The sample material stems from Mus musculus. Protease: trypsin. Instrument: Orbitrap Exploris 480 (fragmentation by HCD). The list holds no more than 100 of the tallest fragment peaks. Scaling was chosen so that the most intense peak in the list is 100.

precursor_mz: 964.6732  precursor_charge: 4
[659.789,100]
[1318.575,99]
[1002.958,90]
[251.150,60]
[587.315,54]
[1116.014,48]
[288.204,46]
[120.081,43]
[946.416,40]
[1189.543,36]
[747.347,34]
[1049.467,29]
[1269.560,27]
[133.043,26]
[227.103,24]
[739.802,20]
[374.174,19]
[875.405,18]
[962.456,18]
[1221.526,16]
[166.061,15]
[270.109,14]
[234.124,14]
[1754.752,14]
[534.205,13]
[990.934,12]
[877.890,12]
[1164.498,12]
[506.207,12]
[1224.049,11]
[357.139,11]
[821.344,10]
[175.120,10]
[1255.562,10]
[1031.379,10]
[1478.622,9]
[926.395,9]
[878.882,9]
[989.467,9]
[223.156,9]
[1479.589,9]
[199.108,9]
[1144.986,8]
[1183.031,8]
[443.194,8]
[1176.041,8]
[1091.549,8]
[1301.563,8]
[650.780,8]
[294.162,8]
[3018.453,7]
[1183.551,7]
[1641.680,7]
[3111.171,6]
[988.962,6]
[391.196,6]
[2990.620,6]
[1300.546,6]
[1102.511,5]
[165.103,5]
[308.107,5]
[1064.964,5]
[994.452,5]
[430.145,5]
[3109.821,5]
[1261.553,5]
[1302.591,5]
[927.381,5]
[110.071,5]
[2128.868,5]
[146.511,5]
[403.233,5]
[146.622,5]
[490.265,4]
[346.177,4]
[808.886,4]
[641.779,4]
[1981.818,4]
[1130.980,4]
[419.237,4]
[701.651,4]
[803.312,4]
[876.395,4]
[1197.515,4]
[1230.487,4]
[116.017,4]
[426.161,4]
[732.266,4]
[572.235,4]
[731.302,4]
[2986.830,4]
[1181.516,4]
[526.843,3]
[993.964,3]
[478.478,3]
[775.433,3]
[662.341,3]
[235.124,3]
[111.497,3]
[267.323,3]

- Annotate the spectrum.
  * 110.07 = Imm-H
* 120.08 = Imm-F
* 133.04 = Imm-C(cam)
* 175.12 = y1
* 199.11 = int. PT
* 223.16 = a2
* 227.10 = int. PE
* 251.15 = b2
* 270.11 = int. PGD
* 288.20 = y2
* 294.16 = y5^2
* 308.11 = int. FC[+57.0215]
* 357.14 = int. PGDS
* 374.17 = y6^2
* 403.23 = y3
* 419.24 = b4
* 490.27 = y4
* 534.21 = int. PEFC[+57.0215]
* 572.24 = int. PGDSSQ
* 587.32 = y5
* 650.78 = y12-H2O^2
* 659.79 = y12^2
* 662.34 = b6
* 731.30 = y13-NH3^2
* 739.80 = y13^2
* 747.35 = y6
* 775.43 = b7
* 808.89 = b14^2
* 875.41 = y7
* 926.40 = y16^2
* 946.42 = b16^2
* 993.96 = b17-H2O^2
* 994.45 = b17-NH3^2
* 1002.96 = b17^2
* 1049.47 = y9
* 1091.55 = b9
* 1116.01 = b19^2
* 1164.50 = y10
* 1189.54 = b20^2
* 1221.53 = y11
* 1269.56 = b21^2
* 1300.55 = y12-H2O
* 1301.56 = y12-NH3
* 1318.58 = y12
* 1478.62 = y13
* 1754.75 = y30^2

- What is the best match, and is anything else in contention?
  {"LHPAGWLC[+57.0215]RPPTDDC[+57.0215]DLPEFC[+57.0215]PGDSSQC[+57.0215]PSDIR": "99%"}